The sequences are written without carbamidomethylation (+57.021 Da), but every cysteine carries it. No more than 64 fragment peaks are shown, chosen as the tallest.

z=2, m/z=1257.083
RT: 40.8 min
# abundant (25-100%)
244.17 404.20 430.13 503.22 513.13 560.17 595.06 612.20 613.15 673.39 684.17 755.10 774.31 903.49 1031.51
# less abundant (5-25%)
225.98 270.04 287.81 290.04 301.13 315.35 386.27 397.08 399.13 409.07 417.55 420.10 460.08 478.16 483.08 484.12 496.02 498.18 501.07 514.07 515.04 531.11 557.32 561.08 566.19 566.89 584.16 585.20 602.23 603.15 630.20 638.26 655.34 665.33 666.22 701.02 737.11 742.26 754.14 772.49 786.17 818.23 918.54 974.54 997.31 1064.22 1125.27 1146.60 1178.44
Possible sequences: {"NEGETVAAYQTGNFQETLGVNDR": "99%"}
Modifications: none
Formula: C105H161N31O41
Calculated monoisotopic mass: 2512.1466 Da
Matched intensity: 55%
Protein: Bifunctional protein GlmU (glmU, P14192)
Location: 208-230
Taxon: Bacillus subtilis
Precursor neutral mass: 2512.151 Da
Order not shown by the fragments: N1-E2, Y9-N13, D22-R23
Identified fragments:
| m/z | ion |
|---|---|
| 225.98 | b2-H2O |
| 244.17 | b2 |
| 290.04 | y2 |
| 301.13 | b3 |
| 404.20 | y3 |
| 430.13 | b4 |
| 503.22 | y4 |
| 513.13 | b5-H2O |
| 531.11 | b5 |
| 560.17 | y5 |
| 561.08 | y5 13C |
| 602.23 | a6 |
| 612.20 | b6-H2O |
| 630.20 | b6 |
| 655.34 | y6-H2O |
| 673.39 | y6 |
| 684.17 | b7-NH3 |
| 772.49 | b8 |
| 774.31 | y7 |
| 903.49 | y8 |
| 1031.51 | y9 |
| 1178.44 | y10 |

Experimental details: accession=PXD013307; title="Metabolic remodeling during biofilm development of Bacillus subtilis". Origin (species): Bacillus subtilis subsp. subtilis NCIB 3610 = ATCC 6051 = DSM 10. Recorded for this sample: strain: NCIB 3610; material: pellicle biofilm cells; time: 32 h. Proteolytic enzyme: trypsin. Fragmentation type: HCD. The fragment scans are low resolution (about ±0.5 m/z).